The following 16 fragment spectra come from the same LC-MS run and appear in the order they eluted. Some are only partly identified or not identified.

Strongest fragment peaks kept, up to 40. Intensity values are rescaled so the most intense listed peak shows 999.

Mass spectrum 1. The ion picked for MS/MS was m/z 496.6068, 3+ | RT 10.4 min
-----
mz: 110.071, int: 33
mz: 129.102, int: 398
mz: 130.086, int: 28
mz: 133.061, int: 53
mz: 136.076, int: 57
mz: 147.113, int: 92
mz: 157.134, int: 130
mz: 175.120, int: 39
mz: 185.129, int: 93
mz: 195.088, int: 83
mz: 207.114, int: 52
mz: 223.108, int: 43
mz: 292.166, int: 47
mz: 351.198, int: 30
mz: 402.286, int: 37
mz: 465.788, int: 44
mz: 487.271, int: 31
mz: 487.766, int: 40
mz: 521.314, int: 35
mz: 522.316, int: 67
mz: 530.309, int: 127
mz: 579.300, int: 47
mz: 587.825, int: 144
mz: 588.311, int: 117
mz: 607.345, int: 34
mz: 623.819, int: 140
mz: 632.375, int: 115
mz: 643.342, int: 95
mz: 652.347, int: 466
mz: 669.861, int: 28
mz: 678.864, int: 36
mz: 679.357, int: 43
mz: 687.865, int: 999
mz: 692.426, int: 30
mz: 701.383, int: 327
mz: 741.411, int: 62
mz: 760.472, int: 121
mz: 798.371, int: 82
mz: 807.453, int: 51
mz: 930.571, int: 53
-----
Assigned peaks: y1 = 147.113 | y3 = 402.286 | y5 = 632.375 | y6 = 760.472 | y8 = 930.571 | y8^2+ = 465.788 | y9^2+ = 530.309 | y10^2+ = 587.825 | y11^2+ = 652.347 | y12^2+ = 687.865 | b2 = 185.129 | y1-H2O = 129.102 | y1-NH3 = 130.086 | y9-H2O^2+ = 521.314 | y11-H2O^2+ = 643.342 | y12-H2O^2+ = 678.864 | y12-NH3^2+ = 679.357 | a2 = 157.134
Top hit: IAEDEGIKTEVRK 99%
Mods: none

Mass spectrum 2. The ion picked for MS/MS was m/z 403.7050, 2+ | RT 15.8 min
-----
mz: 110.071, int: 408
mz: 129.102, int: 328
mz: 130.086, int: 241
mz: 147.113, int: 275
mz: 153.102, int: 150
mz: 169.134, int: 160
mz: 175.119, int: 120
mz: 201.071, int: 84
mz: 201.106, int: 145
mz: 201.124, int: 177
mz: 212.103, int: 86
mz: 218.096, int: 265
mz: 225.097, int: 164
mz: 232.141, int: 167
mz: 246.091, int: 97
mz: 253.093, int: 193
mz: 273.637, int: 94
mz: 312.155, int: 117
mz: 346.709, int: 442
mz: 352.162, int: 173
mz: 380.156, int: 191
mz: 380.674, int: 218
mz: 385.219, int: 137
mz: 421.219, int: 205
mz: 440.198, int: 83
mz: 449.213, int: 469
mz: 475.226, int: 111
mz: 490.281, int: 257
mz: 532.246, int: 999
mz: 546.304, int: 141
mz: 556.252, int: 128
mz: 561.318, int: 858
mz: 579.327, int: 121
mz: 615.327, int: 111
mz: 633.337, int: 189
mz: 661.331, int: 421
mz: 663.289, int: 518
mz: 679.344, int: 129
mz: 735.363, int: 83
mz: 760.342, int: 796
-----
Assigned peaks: y1 = 175.119 | y4 = 490.281 | y5 = 561.318 | y6 = 735.363 | b2 = 246.091 | a2 = 218.096
Top hit: AC[+71.0371]AMALR 90%

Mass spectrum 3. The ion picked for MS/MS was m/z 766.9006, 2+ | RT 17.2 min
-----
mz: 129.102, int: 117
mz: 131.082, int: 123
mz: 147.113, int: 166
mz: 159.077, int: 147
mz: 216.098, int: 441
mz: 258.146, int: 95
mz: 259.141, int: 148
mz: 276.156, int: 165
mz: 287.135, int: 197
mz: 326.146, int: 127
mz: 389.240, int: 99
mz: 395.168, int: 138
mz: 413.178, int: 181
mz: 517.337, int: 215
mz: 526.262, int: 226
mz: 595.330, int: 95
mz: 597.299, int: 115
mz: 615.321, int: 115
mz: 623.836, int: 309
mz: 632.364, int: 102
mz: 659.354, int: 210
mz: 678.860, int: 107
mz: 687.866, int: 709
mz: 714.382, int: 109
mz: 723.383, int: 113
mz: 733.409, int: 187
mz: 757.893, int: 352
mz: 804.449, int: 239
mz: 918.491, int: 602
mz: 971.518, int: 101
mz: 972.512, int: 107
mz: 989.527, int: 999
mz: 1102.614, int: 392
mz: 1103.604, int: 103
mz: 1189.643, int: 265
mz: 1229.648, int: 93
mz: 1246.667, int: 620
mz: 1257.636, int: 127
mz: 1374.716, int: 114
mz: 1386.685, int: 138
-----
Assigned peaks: y1 = 147.113 | y2 = 276.156 | y3 = 389.240 | y4 = 517.337 | y5 = 632.364 | y6 = 733.409 | y7 = 804.449 | y8 = 918.491 | y9 = 989.527 | y10 = 1102.614 | y11 = 1189.643 | y11^2+ = 595.330 | y12 = 1246.667 | y12^2+ = 623.836 | y13^2+ = 659.354 | y14 = 1374.716 | y14^2+ = 687.866 | y15^2+ = 723.383 | b2 = 159.077 | b3 = 216.098 | b4 = 287.135 | b14 = 1257.636 | b15 = 1386.685 | y1-H2O = 129.102 | y2-H2O = 258.146 | y9-H2O = 971.518 | y12-NH3 = 1229.648 | y14-H2O^2+ = 678.860 | y15-H2O^2+ = 714.382 | b5-H2O = 326.146 | b6-H2O = 413.178 | b7-H2O = 526.262 | b8-H2O = 597.299 | a2 = 131.082 | a4 = 259.141 | prec-H2O^2+ = 757.893
Top hit: SAGAGSLANATDKIEK 99%
Mods: none

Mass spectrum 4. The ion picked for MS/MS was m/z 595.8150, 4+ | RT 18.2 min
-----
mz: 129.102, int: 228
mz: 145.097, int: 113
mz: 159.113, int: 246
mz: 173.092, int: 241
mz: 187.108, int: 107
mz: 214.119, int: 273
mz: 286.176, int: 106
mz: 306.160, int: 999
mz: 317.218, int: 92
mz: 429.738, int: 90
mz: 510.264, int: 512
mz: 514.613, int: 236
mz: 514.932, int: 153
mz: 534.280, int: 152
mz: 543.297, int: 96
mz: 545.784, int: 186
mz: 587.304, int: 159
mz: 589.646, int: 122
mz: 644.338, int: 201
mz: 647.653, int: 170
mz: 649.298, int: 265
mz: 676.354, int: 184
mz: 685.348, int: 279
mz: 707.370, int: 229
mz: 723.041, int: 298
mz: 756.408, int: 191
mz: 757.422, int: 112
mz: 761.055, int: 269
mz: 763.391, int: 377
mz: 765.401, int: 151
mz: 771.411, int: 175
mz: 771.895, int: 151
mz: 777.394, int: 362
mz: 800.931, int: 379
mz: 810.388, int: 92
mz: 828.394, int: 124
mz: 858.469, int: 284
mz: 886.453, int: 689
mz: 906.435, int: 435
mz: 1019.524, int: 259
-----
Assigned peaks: y6 = 676.354 | y7 = 763.391 | y17^3+ = 647.653 | y18^3+ = 685.348 | y19^3+ = 723.041 | y20^3+ = 761.055 | b2 = 214.119 | y8-H2O = 858.469 | y8-H2O^2+ = 429.738
Top hit: VNLIDAHHKYPSEISGGMQKR 90%
Mods: none
Probable co-eluting peptide: TALEKDIDMR (2+), giving b2 = 173.092 | b3 = 286.176 | y2 = 306.160 | y5 = 649.298 | y6 = 777.394 | b8 = 886.453 | y7 = 906.435 | y8 = 1019.524

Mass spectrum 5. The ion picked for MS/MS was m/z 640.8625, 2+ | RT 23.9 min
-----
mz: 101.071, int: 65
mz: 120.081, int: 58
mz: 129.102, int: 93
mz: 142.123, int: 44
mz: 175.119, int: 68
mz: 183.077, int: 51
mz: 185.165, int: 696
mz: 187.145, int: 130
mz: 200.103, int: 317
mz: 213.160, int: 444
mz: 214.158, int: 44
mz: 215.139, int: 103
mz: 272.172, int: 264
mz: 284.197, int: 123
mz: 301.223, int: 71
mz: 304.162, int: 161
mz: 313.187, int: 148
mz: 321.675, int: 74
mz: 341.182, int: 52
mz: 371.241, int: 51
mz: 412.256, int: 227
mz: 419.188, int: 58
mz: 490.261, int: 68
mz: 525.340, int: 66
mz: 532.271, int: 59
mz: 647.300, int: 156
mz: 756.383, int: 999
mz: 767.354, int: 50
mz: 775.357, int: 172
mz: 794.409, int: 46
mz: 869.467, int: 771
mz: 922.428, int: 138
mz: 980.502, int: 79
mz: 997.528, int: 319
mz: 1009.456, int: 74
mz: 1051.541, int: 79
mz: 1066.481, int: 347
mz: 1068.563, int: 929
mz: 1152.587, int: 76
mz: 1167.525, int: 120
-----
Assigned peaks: y1 = 175.119 | y2 = 272.172 | y3 = 371.241 | y5^2+ = 321.675 | y6 = 756.383 | y7 = 869.467 | y8 = 997.528 | y9 = 1068.563 | b2 = 213.160 | b3 = 284.197 | b4 = 412.256 | b5 = 525.340 | y8-NH3 = 980.502 | y9-NH3 = 1051.541 | a2 = 185.165 | AQ internal = 200.103 | IAQ internal = 313.187 | Q immonium = 101.071
Top hit: VIAQINPC[+71.0371]VPR 90%
Probable co-eluting peptide: LTGSFQDIDER (2+), giving b2 = 215.139 | y2 = 304.162 | y3 = 419.188 | y4 = 532.271 | y5 = 647.300 | y6 = 775.357 | y7 = 922.428 | y8 = 1009.456 | y9 = 1066.481 | y10 = 1167.525

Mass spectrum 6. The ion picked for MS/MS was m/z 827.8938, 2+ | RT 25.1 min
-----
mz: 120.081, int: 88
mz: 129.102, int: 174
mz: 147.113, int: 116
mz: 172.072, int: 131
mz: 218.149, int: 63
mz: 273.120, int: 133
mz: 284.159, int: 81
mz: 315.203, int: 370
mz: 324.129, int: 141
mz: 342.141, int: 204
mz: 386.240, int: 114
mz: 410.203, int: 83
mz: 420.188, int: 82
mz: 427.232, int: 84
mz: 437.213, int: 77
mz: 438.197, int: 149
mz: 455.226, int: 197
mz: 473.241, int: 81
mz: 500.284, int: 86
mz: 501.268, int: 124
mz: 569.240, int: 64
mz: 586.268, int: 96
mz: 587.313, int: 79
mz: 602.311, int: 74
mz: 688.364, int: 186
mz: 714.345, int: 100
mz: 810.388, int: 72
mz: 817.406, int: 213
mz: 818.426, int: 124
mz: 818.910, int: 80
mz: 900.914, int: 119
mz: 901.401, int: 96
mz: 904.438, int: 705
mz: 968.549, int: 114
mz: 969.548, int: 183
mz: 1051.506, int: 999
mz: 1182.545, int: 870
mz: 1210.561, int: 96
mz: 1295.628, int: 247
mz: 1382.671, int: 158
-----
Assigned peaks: y1 = 147.113 | y2 = 218.149 | y3 = 315.203 | y4 = 386.240 | y5 = 500.284 | y6 = 587.313 | y7 = 688.364 | y8 = 817.406 | y9 = 904.438 | y10 = 1051.506 | y11 = 1182.545 | y12 = 1295.628 | y13 = 1382.671 | b2 = 172.072 | b3 = 273.120 | b5 = 473.241 | y1-H2O = 129.102 | b4-H2O = 342.141 | b5-H2O = 455.226 | b6-H2O = 586.268 | F immonium = 120.081
Top hit: GNTSLMFSETSNAPAK 99%
Mods: none

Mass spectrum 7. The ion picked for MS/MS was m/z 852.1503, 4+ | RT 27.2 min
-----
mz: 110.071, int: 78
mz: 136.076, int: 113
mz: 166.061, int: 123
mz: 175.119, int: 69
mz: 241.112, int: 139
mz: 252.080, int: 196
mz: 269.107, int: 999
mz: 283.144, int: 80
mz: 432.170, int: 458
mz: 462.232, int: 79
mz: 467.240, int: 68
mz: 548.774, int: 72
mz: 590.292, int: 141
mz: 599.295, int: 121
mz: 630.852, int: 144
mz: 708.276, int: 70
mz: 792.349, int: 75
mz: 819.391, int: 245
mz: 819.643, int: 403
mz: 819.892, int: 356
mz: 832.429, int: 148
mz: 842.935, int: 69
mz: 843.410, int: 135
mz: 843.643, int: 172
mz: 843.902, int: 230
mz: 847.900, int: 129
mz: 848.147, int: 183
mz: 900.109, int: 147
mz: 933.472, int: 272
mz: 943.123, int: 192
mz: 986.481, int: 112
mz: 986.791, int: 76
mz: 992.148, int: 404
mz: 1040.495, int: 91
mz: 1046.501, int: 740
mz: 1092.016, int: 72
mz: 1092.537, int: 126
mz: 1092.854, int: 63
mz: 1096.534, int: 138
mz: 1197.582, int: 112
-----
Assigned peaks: y1 = 175.119 | y4 = 462.232 | y5 = 590.292 | y7 = 832.429 | y8 = 933.472 | y8^2+ = 467.240 | y9 = 1096.534 | y9^2+ = 548.774 | y10 = 1197.582 | y10^2+ = 599.295 | y24^3+ = 900.109 | y25^3+ = 943.123 | y26^3+ = 992.148 | y27^3+ = 1046.501 | y28^4+ = 819.391 | b2 = 269.107 | b3 = 432.170 | b5 = 708.276 | b13^2+ = 792.349 | b18^2+ = 1040.495 | a2 = 241.112 | prec-NH3^4+ = 847.900 | H immonium = 110.071 | Y immonium = 136.076 | y28^4+ iso1 = 819.643 | y28^4+ iso2 = 819.892 | prec-NH3^4+ iso1 = 848.147
Top hit: MHYFEGGNC[+71.0371]IGRFPIATNETYTNKQTGER 90%

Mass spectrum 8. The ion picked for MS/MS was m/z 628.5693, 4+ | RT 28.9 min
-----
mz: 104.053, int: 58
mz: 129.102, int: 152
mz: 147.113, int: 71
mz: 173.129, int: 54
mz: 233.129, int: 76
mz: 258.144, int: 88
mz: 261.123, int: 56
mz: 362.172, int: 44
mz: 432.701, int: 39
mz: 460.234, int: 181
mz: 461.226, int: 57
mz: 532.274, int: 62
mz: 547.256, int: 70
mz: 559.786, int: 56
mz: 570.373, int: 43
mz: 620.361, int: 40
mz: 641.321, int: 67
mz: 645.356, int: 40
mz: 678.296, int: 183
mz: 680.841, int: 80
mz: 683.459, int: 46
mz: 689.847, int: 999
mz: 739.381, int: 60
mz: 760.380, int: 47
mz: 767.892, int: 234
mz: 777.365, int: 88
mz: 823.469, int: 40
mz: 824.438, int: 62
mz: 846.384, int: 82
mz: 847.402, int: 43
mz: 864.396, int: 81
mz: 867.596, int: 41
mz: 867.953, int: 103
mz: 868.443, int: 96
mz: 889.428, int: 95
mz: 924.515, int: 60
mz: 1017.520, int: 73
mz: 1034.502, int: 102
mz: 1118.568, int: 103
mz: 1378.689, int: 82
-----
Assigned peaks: y1 = 147.113 | y5 = 532.274 | y6 = 645.356 | y7 = 760.380 | y8 = 889.428 | y9 = 1017.520 | y10 = 1118.568 | y10^2+ = 559.786 | y11^2+ = 641.321 | y12 = 1378.689 | y12^2+ = 689.847 | y12^3+ = 460.234 | y13^2+ = 739.381 | y14^2+ = 767.892 | y15^2+ = 824.438 | y16^2+ = 867.953 | b5 = 547.256 | b6 = 678.296 | b7 = 777.365 | b8 = 864.396 | b8^2+ = 432.701 | b10 = 1034.502 | y1-H2O = 129.102 | y2-H2O = 258.144 | y12-H2O^2+ = 680.841 | b8-H2O = 846.384 | PY-CO internal = 233.129 | PY internal = 261.123 | PYT internal = 362.172 | M immonium = 104.053
Top hit: SKMEAMVSLGVPYTKEDIANAEK 99%
Mods: none

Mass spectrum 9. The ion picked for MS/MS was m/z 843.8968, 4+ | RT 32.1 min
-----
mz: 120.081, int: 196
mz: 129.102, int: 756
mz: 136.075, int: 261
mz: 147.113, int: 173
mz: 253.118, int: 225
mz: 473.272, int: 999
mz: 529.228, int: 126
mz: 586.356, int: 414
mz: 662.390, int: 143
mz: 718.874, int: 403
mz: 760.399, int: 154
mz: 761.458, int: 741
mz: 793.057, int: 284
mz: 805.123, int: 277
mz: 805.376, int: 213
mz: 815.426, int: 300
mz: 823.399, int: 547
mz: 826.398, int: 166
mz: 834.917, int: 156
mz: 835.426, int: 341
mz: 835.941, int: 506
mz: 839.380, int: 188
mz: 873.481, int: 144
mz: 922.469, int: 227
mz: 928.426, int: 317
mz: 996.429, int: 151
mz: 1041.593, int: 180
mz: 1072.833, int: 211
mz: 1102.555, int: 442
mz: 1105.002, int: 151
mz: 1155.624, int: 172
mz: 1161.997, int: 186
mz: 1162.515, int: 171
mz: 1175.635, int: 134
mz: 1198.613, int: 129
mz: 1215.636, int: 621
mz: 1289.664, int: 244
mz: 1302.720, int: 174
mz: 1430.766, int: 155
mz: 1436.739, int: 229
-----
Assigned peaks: y7 = 823.399 | y8 = 922.469 | y15^2+ = 834.917 | y20^3+ = 793.057 | y29^3+ = 1072.833 | b22^2+ = 1161.997 | y7-H2O = 805.376 | y15-NH3^2+ = 826.398 | a2 = 129.102 | F immonium = 120.081 | Y immonium = 136.075
Top hit: GVGAGDEHTGDFRNYQFGDALDKVSMTESLR 60%

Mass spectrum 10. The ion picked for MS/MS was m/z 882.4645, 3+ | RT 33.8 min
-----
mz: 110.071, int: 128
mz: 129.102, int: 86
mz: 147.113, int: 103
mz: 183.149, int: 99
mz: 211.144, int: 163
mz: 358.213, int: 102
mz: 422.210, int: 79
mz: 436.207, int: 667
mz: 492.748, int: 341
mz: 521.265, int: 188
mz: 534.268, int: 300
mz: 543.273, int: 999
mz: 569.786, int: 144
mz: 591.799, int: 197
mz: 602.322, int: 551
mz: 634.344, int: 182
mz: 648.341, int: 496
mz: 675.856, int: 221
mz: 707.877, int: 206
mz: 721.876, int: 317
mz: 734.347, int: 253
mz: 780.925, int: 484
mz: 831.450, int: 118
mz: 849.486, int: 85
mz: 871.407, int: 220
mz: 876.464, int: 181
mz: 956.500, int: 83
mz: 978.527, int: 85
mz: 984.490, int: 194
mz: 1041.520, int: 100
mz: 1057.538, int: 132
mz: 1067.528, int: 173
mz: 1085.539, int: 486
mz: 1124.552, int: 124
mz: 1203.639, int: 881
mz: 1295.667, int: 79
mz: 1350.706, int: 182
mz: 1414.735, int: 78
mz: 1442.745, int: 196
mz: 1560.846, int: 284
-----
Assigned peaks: y1 = 147.113 | y7 = 849.486 | y8 = 978.527 | y10 = 1203.639 | y10^2+ = 602.322 | y11 = 1350.706 | y11^2+ = 675.856 | y13 = 1560.846 | y13^2+ = 780.925 | y14^2+ = 831.450 | b6 = 734.347 | b7 = 871.407 | b7^2+ = 436.207 | b8 = 984.490 | b8^2+ = 492.748 | b9 = 1085.539 | b9^2+ = 543.273 | b10^2+ = 591.799 | b11 = 1295.667 | b11^2+ = 648.341 | b12 = 1442.745 | b12^2+ = 721.876 | y1-H2O = 129.102 | b9-H2O = 1067.528 | b9-H2O^2+ = 534.268 | a8 = 956.500 | a9 = 1057.538 | prec-H2O^3+ = 876.464 | PL-CO internal = 183.149 | PL internal = 211.144 | PLF internal = 358.213 | H immonium = 110.071
Top hit: DRVSFEHLTPLFPQEKFNLAEK 90%
Mods: none

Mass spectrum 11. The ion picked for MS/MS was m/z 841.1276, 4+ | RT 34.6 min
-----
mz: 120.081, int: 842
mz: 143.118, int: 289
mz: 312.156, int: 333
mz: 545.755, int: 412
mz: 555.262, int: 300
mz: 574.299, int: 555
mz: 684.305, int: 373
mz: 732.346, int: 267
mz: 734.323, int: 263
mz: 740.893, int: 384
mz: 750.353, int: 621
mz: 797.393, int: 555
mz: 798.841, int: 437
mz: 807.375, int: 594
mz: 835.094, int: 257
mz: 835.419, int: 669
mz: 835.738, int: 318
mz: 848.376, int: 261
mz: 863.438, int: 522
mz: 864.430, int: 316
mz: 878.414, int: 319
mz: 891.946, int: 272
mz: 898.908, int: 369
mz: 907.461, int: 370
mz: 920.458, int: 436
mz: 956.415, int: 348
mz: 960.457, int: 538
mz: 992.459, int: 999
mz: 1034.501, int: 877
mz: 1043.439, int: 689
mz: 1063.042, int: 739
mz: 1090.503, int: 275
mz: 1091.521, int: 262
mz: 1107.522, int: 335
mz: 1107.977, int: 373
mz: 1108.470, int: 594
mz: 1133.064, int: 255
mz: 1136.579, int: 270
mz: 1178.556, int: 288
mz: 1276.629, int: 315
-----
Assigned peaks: y4 = 555.262 | y5 = 684.305 | y6 = 797.393 | y7 = 960.457 | y8 = 1107.522 | y9 = 1178.556 | y11^2+ = 734.323 | y12^2+ = 798.841 | y13^2+ = 848.376 | y14^2+ = 898.908 | y15^2+ = 956.415 | y16^2+ = 1043.439 | b6 = 750.353 | b7 = 863.438 | b8 = 920.458 | b9 = 1034.501 | b10^2+ = 574.299 | b11 = 1276.629 | y8-NH3 = 1090.503 | y8-NH3^2+ = 545.755 | b6-H2O = 732.346 | F immonium = 120.081
Top hit: RYNNTTLGNLEC[+71.0371]DTVEC[+71.0371]DAFYLENHER 90%

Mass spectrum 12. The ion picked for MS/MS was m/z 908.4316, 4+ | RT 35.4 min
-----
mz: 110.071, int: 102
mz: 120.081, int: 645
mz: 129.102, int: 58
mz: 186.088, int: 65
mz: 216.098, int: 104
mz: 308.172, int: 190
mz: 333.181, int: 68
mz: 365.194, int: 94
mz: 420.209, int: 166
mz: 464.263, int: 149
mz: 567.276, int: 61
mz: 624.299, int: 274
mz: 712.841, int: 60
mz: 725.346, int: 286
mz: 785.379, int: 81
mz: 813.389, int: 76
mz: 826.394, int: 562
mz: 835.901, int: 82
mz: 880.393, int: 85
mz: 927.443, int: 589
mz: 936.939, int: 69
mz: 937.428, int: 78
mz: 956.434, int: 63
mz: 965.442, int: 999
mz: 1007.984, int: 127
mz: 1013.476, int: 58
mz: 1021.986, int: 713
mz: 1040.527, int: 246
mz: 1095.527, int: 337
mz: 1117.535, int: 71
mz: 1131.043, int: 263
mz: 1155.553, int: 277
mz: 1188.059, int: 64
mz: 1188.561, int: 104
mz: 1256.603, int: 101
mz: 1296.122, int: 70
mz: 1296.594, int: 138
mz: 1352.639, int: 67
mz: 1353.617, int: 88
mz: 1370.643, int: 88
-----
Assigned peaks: y3 = 333.181 | y4 = 420.209 | y5 = 567.276 | y6 = 624.299 | y7 = 725.346 | y8 = 826.394 | y9 = 927.443 | y10 = 1040.527 | y11 = 1155.553 | y12 = 1256.603 | y13 = 1370.643 | b3 = 308.172 | b4 = 365.194 | b5 = 464.263 | b8 = 813.389 | b15^2+ = 785.379 | b16^2+ = 835.901 | b19^2+ = 965.442 | b20^2+ = 1021.986 | b21^2+ = 1095.527 | b22^2+ = 1131.043 | b23^2+ = 1188.059 | b26^2+ = 1352.639 | y1-H2O = 129.102 | y13-NH3 = 1353.617 | b19-H2O^2+ = 956.434 | b20-NH3^2+ = 1013.476 | GQ internal = 186.088 | QS internal = 216.098 | H immonium = 110.071 | F immonium = 120.081 | b23^2+ iso1 = 1188.561
Top hit: AVHGVGYEGQSLSHFTGSDIFANTDLTTTGFSGEK 99%
Mods: none

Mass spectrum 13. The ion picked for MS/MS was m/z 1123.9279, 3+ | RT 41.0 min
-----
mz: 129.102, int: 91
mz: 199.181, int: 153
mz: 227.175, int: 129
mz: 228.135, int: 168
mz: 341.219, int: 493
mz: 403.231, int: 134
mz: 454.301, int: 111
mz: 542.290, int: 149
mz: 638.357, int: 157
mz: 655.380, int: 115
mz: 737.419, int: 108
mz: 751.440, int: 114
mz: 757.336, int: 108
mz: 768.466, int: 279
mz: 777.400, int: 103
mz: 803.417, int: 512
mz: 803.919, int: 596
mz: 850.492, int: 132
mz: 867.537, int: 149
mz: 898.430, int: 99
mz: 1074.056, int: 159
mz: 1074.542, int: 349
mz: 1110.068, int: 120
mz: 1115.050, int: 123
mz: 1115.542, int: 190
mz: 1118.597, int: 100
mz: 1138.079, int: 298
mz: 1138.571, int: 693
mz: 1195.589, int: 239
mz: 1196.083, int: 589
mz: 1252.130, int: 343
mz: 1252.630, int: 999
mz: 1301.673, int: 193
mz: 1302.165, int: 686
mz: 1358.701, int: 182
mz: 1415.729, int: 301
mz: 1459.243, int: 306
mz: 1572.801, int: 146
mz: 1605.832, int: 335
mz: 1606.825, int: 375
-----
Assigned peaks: y4 = 403.231 | y14 = 1605.832 | y14^2+ = 803.417 | y20^2+ = 1074.056 | y22^2+ = 1138.079 | y23^2+ = 1195.589 | y24^2+ = 1252.130 | y25^2+ = 1301.673 | b2 = 227.175 | b3 = 341.219 | b4 = 454.301 | b6 = 655.380 | b7 = 768.466 | b8 = 867.537 | y1-H2O = 129.102 | b6-NH3 = 638.357 | b7-NH3 = 751.440 | a2 = 199.181 | y14^2+ iso1 = 803.919 | y22^2+ iso1 = 1138.571 | y23^2+ iso1 = 1196.083 | y24^2+ iso1 = 1252.630 | y14 iso1 = 1606.825
Top hit: IINLSNLVIDGAGGNDVVPETENLRYTVGQAK 90%
Mods: none

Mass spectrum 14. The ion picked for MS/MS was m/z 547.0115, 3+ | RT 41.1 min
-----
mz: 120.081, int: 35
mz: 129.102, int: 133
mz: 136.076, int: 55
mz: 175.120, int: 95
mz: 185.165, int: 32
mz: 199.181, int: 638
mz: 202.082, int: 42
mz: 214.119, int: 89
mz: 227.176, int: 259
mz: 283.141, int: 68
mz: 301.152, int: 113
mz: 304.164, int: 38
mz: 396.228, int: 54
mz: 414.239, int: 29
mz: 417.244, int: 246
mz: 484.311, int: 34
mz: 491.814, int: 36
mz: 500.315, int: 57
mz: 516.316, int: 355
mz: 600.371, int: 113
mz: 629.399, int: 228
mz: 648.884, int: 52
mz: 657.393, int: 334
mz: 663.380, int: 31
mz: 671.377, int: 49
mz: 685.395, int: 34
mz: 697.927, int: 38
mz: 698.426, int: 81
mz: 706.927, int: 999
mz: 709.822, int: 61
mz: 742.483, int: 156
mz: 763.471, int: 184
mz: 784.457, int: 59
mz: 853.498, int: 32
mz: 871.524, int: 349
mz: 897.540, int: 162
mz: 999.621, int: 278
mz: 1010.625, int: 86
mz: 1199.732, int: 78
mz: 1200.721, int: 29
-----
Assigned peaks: y1 = 175.120 | y2 = 304.164 | y3 = 417.244 | y4 = 516.316 | y5 = 629.399 | y6 = 742.483 | y7 = 871.524 | y8 = 999.621 | y8^2+ = 500.315 | y10 = 1199.732 | y10^2+ = 600.371 | y11^2+ = 657.393 | y12^2+ = 706.927 | y13^2+ = 763.471 | b2 = 227.176 | b8 = 897.540 | b9 = 1010.625 | y11-NH3^2+ = 648.884 | y12-H2O^2+ = 697.927 | a2 = 199.181 | NS internal = 202.082 | VN internal = 214.119 | VNS-H2O internal = 283.141 | VNS internal = 301.152 | LKEL internal = 484.311
Top hit: LIVNSLKELLVIER 99%
Mods: none

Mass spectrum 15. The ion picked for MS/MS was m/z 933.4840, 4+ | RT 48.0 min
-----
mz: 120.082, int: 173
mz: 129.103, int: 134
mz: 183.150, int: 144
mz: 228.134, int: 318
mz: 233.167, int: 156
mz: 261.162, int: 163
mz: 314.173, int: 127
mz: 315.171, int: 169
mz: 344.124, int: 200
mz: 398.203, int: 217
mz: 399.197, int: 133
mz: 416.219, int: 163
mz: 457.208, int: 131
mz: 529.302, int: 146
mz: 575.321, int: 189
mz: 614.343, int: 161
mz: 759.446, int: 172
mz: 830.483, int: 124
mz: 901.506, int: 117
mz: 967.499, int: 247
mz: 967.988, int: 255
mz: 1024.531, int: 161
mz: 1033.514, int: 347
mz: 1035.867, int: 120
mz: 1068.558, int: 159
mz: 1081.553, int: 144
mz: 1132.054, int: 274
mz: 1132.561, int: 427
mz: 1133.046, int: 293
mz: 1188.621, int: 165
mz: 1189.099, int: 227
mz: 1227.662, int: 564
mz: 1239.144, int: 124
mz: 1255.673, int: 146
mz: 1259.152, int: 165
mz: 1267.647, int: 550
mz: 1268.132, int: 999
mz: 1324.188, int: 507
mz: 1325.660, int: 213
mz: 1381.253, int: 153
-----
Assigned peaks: y5 = 575.321 | y7 = 759.446 | y8 = 830.483 | y17^2+ = 967.499 | y18^2+ = 1024.531 | y19^2+ = 1081.553 | y21^2+ = 1188.621 | y22^2+ = 1239.144 | y23^2+ = 1267.647 | y24^2+ = 1324.188 | b2 = 228.134 | b3 = 315.171 | b4 = 416.219 | b5 = 529.302 | y1-H2O = 129.103 | b4-NH3 = 399.197 | NND internal = 344.124 | NNDI internal = 457.208 | F immonium = 120.082
Top hit: INSTLVNNDILGTLTNNPDQKLEDMFAAINKEGK 90%
Mods: none

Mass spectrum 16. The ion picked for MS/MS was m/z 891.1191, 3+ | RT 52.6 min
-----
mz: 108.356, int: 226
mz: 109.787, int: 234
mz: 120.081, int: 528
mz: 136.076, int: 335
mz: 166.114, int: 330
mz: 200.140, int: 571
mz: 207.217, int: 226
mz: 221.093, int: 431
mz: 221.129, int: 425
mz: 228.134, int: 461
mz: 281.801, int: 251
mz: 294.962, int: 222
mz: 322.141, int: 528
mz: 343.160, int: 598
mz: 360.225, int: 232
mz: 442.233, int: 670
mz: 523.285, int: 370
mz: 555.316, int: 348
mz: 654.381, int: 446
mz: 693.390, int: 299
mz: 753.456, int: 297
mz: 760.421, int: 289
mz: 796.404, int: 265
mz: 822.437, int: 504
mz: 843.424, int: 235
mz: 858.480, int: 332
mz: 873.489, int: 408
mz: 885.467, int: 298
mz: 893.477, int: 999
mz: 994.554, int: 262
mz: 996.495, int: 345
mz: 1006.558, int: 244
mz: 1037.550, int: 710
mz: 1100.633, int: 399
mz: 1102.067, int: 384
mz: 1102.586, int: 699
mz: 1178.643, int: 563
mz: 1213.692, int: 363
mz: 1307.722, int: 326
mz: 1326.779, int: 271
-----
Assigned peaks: y6 = 760.421 | y7 = 873.489 | y9 = 1100.633 | y10 = 1213.692 | y11 = 1326.779 | y18^2+ = 1037.550 | y19^2+ = 1102.067 | b2 = 221.093 | b3 = 322.141 | F immonium = 120.081 | Y immonium = 136.076
Top hit: GYTFESDTDTEVLINLIEEVQKK 90%
Mods: none
Probable co-eluting peptide: NIDVIVVGTGLAGGSAAATLAELGYNVK (3+), giving b2 = 228.134 | b3 = 343.160 | y3 = 360.225 | b4 = 442.233 | y4 = 523.285 | b5 = 555.316 | b6 = 654.381 | y6 = 693.390 | b7 = 753.456 | y7 = 822.437 | y8 = 893.477 | y9 = 1006.558 | y11 = 1178.643

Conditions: Species in the dataset: Cellulophaga lytica and Pseudosulfitobacter pseudonitzschiae. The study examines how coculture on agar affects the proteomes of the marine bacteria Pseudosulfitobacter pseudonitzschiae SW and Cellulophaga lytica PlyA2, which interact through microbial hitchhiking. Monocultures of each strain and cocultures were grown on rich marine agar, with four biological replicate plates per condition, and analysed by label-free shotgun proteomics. Sample details: material: cells from agar colonies; medium: RMAR agar (1.2% agar). The enzyme used for digestion was trypsin. Acquisition details: instrument Orbitrap Exploris 480, fragmentation HCD.